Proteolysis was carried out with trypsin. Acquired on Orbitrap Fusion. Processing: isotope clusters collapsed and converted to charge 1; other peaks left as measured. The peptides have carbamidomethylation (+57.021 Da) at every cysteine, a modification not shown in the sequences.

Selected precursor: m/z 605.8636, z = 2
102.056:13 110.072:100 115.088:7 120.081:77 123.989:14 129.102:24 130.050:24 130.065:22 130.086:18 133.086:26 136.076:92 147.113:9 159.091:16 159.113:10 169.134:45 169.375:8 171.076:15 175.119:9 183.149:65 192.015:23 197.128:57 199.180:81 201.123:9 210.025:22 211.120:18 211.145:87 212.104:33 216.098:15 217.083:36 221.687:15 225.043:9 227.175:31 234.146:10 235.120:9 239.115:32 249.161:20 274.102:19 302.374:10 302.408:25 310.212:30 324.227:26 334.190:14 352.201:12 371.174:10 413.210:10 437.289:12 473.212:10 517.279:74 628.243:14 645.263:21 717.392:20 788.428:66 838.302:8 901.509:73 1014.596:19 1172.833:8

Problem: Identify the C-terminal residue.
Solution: K, that is, lysine.

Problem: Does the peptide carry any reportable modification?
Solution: The answer is no.

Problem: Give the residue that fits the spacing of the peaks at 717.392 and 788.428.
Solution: A residue mass of 71.037, that of alanine (A), matches the observed gap of 71.036.

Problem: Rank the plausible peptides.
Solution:
1. VPLIAISPWSK	near certain, 99%

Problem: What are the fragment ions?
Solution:
y1: 147.113
y2: 234.146
y4: 517.279
y6: 717.392
y7: 788.428
y8: 901.509
y9: 1014.596
b2: 197.128
b3: 310.212
y1-H2O: 129.102
y1-NH3: 130.086
a2: 169.134
int(PLI): 324.227
int(SPW): 371.174
immonium W: 159.091

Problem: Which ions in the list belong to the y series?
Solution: y1, y2, y4, y6, y7, y8 and y9.

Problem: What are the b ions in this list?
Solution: b2 and b3.

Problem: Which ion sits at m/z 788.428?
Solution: The ion at m/z 788.428 is y7, corresponding to the last 7 residues (AISPWSK), charge 1+.